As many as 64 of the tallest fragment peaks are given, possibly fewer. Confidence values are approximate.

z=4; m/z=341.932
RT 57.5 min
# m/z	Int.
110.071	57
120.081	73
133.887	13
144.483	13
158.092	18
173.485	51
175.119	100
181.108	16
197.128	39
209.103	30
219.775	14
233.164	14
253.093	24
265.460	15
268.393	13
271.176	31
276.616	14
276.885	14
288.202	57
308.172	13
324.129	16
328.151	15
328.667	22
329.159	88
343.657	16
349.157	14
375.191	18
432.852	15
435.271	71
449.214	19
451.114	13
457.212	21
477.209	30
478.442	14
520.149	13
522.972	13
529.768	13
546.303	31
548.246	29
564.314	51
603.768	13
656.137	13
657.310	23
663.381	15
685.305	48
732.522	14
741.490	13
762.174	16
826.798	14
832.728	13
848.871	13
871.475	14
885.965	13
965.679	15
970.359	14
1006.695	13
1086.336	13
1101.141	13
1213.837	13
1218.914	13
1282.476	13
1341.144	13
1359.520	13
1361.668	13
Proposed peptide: QLDHAHVEFLR, 99%
Molecular formula: C61H93N19O17; Bond coverage: 7 of 10; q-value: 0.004; From protein: Phospho-2-dehydro-3-deoxyheptonate aldolase (CHLRE_17g726750v5, A8J6Q7); Protein's organism: Chlamydomonas reinhardtii; Precursor neutral mass: 1363.699 Da
Annotation:
110.071	imm(H)
120.081	imm(F)
158.092	y1-NH3
175.119	y1
181.108	internal HA-CO
209.103	internal HA
253.093	internal DH
271.176	y2-NH3
288.202	y2
308.172	internal AHV
324.129	internal DHA
375.191	y9+++
435.271	y3
457.212	b8-NH3++
477.209	b4-NH3
546.303	y4-H2O
548.246	b5-NH3
564.314	y4
663.381	y5
685.305	b6-NH3
871.475	y7

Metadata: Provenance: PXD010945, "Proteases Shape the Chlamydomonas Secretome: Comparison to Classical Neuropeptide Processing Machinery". Sample: Chlamydomonas reinhardtii. Sample conditions: material: soluble secretome of mating gametes; extract: SDS-PAGE gel slice, tryptic digest. Enzymatic digestion was performed using trypsin. Recorded on Orbitrap Fusion.